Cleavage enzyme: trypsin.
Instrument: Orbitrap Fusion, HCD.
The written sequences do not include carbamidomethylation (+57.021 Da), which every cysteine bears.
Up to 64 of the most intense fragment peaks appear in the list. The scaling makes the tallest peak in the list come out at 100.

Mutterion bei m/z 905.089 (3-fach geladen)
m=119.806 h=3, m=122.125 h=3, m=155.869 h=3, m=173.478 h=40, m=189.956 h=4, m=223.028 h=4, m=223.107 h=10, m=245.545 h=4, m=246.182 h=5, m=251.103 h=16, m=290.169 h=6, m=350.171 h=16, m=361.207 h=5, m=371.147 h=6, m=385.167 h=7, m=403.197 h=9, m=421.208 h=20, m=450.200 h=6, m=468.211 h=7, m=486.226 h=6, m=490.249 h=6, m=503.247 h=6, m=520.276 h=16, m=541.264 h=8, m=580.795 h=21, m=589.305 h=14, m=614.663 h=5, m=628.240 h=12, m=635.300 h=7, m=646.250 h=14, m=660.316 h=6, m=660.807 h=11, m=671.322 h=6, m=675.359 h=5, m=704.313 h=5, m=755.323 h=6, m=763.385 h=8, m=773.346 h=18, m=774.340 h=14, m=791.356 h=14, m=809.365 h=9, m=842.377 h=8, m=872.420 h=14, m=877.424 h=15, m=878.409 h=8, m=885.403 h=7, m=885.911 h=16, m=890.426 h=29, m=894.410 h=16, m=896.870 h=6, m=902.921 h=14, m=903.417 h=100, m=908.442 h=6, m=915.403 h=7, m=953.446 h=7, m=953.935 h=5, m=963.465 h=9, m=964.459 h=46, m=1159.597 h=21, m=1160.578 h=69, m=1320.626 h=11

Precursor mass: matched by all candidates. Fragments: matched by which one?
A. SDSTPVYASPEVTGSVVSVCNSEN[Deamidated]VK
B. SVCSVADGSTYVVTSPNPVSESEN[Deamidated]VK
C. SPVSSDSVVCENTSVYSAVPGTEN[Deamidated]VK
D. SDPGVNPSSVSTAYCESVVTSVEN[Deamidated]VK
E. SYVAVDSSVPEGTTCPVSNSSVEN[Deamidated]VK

SYVAVDSSVPEGTTCPVSNSSVEN[Deamidated]VK, candidate E. Looking at matched b and y ions, we get 4 for A, 3 for B, 3 for C, 3 for D and 18 for E.

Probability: 99%
Peaks accounted for: 246.182 y(2) | 361.207 y(3) | 490.249 y(4) | 763.385 y(7) | 877.424 y(8) | 964.459 y(9) | 1160.578 y(11) | 580.795 y(11)++ | 1320.626 y(12) | 660.807 y(12)++ | 903.417 y(17)++ | 251.103 b(2) | 350.171 b(3) | 421.208 b(4) | 520.276 b(5) | 635.300 b(6) | 809.365 b(8) | 908.442 b(9) | 894.410 y(17)-H2O++ | 403.197 b(4)-H2O | 791.356 b(8)-H2O | 890.426 b(9)-H2O | 223.107 a(2) | 646.250 internal PEGTTC